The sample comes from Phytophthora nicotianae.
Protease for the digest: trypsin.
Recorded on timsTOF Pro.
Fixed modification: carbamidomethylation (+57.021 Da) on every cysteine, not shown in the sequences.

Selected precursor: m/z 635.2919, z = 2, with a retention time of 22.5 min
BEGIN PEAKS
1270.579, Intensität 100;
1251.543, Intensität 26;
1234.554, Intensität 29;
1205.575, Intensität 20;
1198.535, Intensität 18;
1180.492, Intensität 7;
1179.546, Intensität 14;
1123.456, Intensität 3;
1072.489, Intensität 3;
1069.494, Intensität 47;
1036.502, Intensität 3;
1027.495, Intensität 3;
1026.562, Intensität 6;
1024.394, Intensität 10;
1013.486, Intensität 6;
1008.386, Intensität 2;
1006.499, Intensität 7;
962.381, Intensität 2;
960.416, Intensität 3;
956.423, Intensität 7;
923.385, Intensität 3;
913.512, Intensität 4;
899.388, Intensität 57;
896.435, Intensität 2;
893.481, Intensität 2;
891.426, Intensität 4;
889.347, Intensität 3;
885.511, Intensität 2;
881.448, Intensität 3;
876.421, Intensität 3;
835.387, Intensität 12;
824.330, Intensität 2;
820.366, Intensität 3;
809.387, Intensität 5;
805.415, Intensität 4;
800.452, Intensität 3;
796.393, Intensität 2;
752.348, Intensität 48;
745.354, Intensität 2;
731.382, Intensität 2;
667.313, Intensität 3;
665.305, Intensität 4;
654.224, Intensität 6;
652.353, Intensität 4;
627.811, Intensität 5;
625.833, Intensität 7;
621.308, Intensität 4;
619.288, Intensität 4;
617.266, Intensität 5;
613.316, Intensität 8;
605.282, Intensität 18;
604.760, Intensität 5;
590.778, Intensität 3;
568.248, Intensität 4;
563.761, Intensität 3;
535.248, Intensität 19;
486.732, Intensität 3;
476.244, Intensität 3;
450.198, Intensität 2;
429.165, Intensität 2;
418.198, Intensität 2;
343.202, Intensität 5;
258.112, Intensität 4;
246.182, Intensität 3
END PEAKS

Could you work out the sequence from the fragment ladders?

The precursor m/z of 635.2919 at charge 2+ translates to a neutral mass of 1268.569 Da.

y series, reading in from the C-terminus, initial value water plus a proton (19.018):
y2 246.182: +227.164 = a gap (could be K + V, in either order)
y4 476.244: +230.062 = perhaps D + D
y5 605.282: +129.038 = E
y6 752.348: +147.066 = F
y7 899.388: +147.040 = M(+15.99)
y9 1069.494: +170.106 = a gap (could be A + V, or G + L/I, in either order)
y10 1198.535: +129.041 = E
End of the y ladder to MH+: 71.04 = A

From a start of one proton (1.007), the b ions read from the N-terminal end:
b? 258.112: +257.105 = a gap (could be A + W, or E + Q, in either order)
b? 665.305: +407.193 = a stretch that the mass alone does not identify
b? 1024.394: +359.089 = a stretch that the mass alone does not identify
b? 1123.456: +99.062 = V
Delta mass, final b ion to full peptide (MH+ minus water): 128.11 = K

From b 258.112, y 1069.494 and the neutral mass: 57.02 = G
From b 258.112, y 899.388 and the neutral mass: 113.08 = L/I

The steps fix AEGLM(+15.99)FE(230.062 Da)VK, where a mass stands for residues that they leave open. I and L are not distinguished.

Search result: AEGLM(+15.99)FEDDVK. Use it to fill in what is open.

230.062: DD, 230.054 by calculation
Whole peptide: calculated 1268.559 Da, measured 1268.569.

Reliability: firm
Fragment annotation:
246.18  y2
476.24  y4
605.28  y5
752.35  y6
899.39  y7
450.20  y7^2+
1069.49  y9
535.25  y9^2+
1198.54  y10
258.11  b3
665.31  b6
1024.39  b9
1123.46  b10
343.20  y3-H2O
835.39  y7-CH4SO
418.20  y7-CH4SO^2+
590.78  y10-H2O^2+